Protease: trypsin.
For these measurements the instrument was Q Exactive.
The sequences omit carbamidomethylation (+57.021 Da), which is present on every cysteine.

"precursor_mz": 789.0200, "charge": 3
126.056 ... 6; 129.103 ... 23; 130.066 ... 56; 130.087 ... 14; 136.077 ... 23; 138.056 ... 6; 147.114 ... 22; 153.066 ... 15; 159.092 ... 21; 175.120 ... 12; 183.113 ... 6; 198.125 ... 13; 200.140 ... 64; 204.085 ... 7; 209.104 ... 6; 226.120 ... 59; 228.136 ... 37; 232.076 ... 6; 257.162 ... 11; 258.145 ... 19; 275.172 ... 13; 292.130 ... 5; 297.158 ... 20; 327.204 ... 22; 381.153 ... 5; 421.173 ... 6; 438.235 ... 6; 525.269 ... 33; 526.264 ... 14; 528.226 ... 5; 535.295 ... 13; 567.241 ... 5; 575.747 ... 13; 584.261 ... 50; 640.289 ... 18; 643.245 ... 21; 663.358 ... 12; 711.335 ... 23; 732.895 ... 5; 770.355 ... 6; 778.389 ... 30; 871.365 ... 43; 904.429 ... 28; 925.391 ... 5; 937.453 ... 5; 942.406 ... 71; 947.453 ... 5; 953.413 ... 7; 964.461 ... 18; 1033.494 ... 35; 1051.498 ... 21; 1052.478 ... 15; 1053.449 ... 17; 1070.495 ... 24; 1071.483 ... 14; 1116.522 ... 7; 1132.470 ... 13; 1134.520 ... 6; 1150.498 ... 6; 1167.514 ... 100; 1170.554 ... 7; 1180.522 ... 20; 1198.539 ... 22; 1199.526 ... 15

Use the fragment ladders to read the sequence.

In neutral form, the 3+ precursor at m/z 789.0200 has a mass of 2364.038 Da.

The y series is read from the C-terminus and starts from water plus a proton (19.018):
y1 147.114: +128.096 = K
y2 275.172: +128.058 = Q
y3 438.235: +163.063 = Y
y4 525.269: +87.034 = S
y5 640.289: +115.020 = D
y6 711.335: +71.046 = A
y7 871.365: +160.030 = C(+57.02)
y8 942.406: +71.041 = A
y10 1167.514: +225.108 = maybe P + Q; order not shown
The whole peptide (MH+) lies 1197.53 above the last y ion, matching a gap that this step does not resolve

The b series goes from the N-terminus, and its starting value is a proton (1.007):
b2 228.136: +227.129 = maybe A + R, or L/I + N, or Q + V; order not shown
b3 327.204: +99.068 = V
b5 535.295: +208.091 = maybe A + H; order not shown
b6 663.358: +128.063 = Q
b7 778.389: +115.031 = D
b8 964.461: +186.072 = W
b9 1051.498: +87.037 = S
b10 1198.539: +147.041 = M(+15.99)

Result: {227.129}V{208.091}QDWSM(ox){225.108}ACADSYQK, incomplete where a mass is shown.

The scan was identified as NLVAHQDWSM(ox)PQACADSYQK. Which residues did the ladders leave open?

227.129 Da is NL, whose residues add up to 227.127.
208.091 Da is AH, whose residues add up to 208.096.
225.108 Da is PQ, whose residues add up to 225.111.
Whole peptide: calculated 2364.026 Da, measured 2364.038.

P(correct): 0.99
Peaks accounted for: 147.114 y1+; 275.172 y2+; 438.235 y3+; 525.269 y4+; 640.289 y5+; 711.335 y6+; 871.365 y7+; 942.406 y8+; 1167.514 y10+; 584.261 y10++; 228.136 b2+; 327.204 b3+; 535.295 b5+; 663.358 b6+; 778.389 b7+; 964.461 b8+; 1051.498 b9+; 1198.539 b10+; 129.103 y1-H2O+; 130.087 y1-NH3+; 257.162 y2-H2O+; 258.145 y2-NH3+; 1053.449 y9-NH3+; 1150.498 y10-NH3+; 575.747 y10-NH3++; 947.453 b8-NH3+; 1033.494 b9-H2O+; 1180.522 b10-H2O+; 200.140 a2+; 198.125 internal PQ-CO; 209.104 internal AH; 226.120 internal PQ; 232.076 internal AC; 292.130 internal YQ; 297.158 internal PQA; 381.153 internal HQD; 528.226 internal PQACA; 136.077 imm Y; 159.092 imm W